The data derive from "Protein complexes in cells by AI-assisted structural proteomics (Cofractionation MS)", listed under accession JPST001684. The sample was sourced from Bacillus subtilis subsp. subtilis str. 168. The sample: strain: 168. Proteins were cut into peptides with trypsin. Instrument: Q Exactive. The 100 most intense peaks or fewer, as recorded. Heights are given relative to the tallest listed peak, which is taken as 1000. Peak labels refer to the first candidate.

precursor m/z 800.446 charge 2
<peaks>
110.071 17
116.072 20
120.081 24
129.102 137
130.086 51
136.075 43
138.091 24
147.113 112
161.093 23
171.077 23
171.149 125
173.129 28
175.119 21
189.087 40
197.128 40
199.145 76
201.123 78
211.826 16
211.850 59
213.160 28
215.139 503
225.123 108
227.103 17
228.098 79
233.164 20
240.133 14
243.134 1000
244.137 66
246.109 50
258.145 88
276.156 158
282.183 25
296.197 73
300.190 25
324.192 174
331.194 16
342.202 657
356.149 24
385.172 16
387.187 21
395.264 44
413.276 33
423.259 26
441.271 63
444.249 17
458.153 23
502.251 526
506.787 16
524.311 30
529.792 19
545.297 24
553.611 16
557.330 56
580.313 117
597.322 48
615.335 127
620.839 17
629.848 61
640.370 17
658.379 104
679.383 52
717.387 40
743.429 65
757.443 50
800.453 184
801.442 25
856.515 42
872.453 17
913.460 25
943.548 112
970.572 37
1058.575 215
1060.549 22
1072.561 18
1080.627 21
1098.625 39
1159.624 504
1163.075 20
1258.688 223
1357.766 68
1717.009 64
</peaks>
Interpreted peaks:
147.113 y1 +K
276.156 y2 +E
502.251 y4 +PE
615.335 y5 +L
743.429 y6 +K
856.515 y7 +I
943.548 y8 +S
1058.575 y9 +N[+0.9840]
529.792 y9^2
1159.624 y10 +T
580.313 y10^2
1258.688 y11 +V
629.848 y11^2
1357.766 y12 +V
679.383 y12^2
243.134 b2 +EL
342.202 b3 +V
441.271 b4 +V
129.102 y1-H2O
130.086 y1-NH3
258.145 y2-H2O
387.187 y3-H2O
597.322 y5-H2O
620.839 y11-H2O^2
225.123 b2-H2O
324.192 b3-H2O
423.259 b4-H2O
524.311 b5-H2O
1080.627 b10-H2O
215.139 a2
413.276 a4
171.149 internal VV-CO
173.129 internal VT-CO
199.145 internal VV
201.123 internal VT
213.160 internal LV
227.103 internal PE
282.183 internal VVT-H2O
300.190 internal VVT
356.149 internal PEE
444.249 internal N[+0.9840]SIK
244.137 b2 13C
Call: ELVVTN[+0.9840]SIKLPEEK
Reliability: 99%
Competing matches: none
Modified residues: deamidation on N6; Theoretical neutral mass: 1598.8767 Da; Share of listed intensity explained: 80%; Bonds covered: 11 of 13; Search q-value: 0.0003; Taxon: Bacillus subtilis; Order taken from the database: E1-L2, P11-E12